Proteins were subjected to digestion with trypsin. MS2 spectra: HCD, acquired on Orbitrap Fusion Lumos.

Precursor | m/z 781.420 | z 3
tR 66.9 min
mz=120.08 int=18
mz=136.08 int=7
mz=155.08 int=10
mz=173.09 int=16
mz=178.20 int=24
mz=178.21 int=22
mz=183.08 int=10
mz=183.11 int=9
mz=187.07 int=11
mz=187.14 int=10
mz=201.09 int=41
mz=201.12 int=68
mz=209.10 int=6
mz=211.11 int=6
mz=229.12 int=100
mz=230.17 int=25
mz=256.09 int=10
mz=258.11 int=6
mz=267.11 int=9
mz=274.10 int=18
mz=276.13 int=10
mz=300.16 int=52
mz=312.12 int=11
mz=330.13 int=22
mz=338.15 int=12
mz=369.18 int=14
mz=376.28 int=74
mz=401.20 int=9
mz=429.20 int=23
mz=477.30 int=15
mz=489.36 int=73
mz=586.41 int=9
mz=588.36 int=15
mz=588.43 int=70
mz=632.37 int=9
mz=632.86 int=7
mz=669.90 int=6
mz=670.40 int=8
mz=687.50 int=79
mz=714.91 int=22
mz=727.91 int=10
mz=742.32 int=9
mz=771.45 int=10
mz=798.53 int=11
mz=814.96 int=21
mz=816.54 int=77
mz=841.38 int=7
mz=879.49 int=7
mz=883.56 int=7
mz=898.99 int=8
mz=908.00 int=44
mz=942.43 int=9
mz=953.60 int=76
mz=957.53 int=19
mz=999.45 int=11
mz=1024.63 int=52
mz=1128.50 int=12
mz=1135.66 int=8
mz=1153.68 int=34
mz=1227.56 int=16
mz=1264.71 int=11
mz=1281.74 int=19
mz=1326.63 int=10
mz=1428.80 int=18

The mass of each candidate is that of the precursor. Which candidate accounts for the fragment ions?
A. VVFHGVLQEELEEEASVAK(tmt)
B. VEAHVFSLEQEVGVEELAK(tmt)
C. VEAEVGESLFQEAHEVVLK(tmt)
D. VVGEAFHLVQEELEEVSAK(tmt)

C
The number of matched b and y ions is 1 for A, 3 for B, 20 for C and 1 for D.

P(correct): 99%
Marked peaks: 120.08 [imm(F)], 173.09 [int EA-CO], 183.08 [int EA-H2O], 187.07 [int GE], 201.09 [int EA], 201.12 [a2], 209.10 [int AH], 211.11 [b2-H2O], 229.12 [b2], 230.17 [intact tag], 256.09 [int GES-H2O], 258.11 [int QE], 267.11 [int HE], 274.10 [int GES], 276.13 [int FQ], 300.16 [b3], 312.12 [int EAE-H2O], 330.13 [int EAE], 338.15 [int EAH], 376.28 [y1], 401.20 [a4], 429.20 [b4], 477.30 [y6 2+], 489.36 [y2], 588.43 [y3], 632.37 [y9-H2O 2+], 632.86 [y9-NH3 2+], 687.50 [y4], 714.91 [y10 2+], 771.45 [y11 2+], 798.53 [y5-H2O], 814.96 [y12 2+], 816.54 [y5], 879.49 [y13 2+], 898.99 [y14-H2O 2+], 908.00 [y14 2+], 953.60 [y6], 957.53 [y15 2+], 1024.63 [y7], 1135.66 [y8-H2O], 1153.68 [y8], 1264.71 [y9-NH3], 1281.74 [y9], 1428.80 [y10]